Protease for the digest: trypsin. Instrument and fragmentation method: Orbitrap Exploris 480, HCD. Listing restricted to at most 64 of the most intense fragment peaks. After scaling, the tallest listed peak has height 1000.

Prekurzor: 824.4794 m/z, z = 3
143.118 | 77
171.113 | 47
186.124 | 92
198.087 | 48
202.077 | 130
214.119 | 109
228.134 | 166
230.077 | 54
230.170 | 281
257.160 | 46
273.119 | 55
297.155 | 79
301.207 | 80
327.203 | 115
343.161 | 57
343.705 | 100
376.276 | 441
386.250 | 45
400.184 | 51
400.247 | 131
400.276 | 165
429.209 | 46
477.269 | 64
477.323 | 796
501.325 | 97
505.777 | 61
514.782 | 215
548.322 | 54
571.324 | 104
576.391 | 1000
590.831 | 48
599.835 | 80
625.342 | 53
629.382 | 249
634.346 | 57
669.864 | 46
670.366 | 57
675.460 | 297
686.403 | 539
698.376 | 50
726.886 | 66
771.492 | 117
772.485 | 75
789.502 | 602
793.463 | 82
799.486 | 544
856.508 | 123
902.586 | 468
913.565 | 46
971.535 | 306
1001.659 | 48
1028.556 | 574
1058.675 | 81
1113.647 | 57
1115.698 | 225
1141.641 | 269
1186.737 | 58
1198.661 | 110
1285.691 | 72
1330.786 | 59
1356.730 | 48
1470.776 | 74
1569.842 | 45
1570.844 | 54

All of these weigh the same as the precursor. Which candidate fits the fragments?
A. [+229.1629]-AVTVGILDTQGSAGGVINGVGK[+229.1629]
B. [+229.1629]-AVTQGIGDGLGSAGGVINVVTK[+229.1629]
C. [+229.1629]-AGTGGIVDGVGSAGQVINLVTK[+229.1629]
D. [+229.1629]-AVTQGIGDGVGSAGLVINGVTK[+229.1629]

[+229.1629]-AVTQGIGDGLGSAGGVINVVTK[+229.1629] (B). b and y ion matches: 4 for A, 26 for B, 5 for C and 12 for D.

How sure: firm, 99%
Fragment assignments:
m/z 143.12: int(GI-CO)
m/z 171.11: int(GI)
m/z 186.12: int(NV-CO)
m/z 214.12: int(NV)
m/z 228.13: int(IN)
m/z 230.08: int(GDG)
m/z 230.17: intact tag
m/z 273.12: int(GSAG)
m/z 301.21: b(1)
m/z 327.20: int(VIN)
m/z 343.16: int(GIGD)
m/z 376.28: y(1)
m/z 386.25: y(5)-H2O(2+)
m/z 400.28: b(2)
m/z 477.32: y(2)
m/z 501.33: b(3)
m/z 576.39: y(3)
m/z 629.38: b(4)
m/z 675.46: y(4)
m/z 686.40: b(5)
m/z 771.49: y(5)-H2O
m/z 789.50: y(5)
m/z 799.49: b(6)
m/z 856.51: b(7)
m/z 902.59: y(6)
m/z 971.54: b(8)
m/z 1001.66: y(7)
m/z 1028.56: b(9)
m/z 1058.68: y(8)
m/z 1113.65: a(10)
m/z 1115.70: y(9)
m/z 1141.64: b(10)
m/z 1186.74: y(10)
m/z 1198.66: b(11)
m/z 1285.69: b(12)
m/z 1330.79: y(12)
m/z 1356.73: b(13)
m/z 1470.78: b(15)
m/z 1569.84: b(16)
m/z 1570.84: b(16) isotope